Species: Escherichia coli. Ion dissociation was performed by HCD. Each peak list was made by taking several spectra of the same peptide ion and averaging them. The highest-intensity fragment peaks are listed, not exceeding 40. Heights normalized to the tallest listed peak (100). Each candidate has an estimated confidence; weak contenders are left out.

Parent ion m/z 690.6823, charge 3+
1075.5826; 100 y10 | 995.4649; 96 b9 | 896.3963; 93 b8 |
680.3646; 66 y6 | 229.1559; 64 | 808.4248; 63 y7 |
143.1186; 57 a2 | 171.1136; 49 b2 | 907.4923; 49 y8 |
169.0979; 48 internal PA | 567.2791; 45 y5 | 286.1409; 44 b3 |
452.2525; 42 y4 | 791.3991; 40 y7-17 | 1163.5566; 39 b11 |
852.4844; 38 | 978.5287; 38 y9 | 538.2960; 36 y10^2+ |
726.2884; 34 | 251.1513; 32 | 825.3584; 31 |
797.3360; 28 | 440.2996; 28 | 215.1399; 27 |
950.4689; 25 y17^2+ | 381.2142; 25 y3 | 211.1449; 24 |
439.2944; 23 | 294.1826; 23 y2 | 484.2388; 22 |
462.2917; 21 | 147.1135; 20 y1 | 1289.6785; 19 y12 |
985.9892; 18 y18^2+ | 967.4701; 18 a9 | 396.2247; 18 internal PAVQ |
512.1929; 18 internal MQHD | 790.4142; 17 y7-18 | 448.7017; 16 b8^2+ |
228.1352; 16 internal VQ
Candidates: {"VADVMQHDVPAVQLDASFK": "firm, 99%"}
Modified residues: none
Monoisotopic mass: 2069.0252 Da
Explained intensity: 75%
Bond coverage: 15 of 18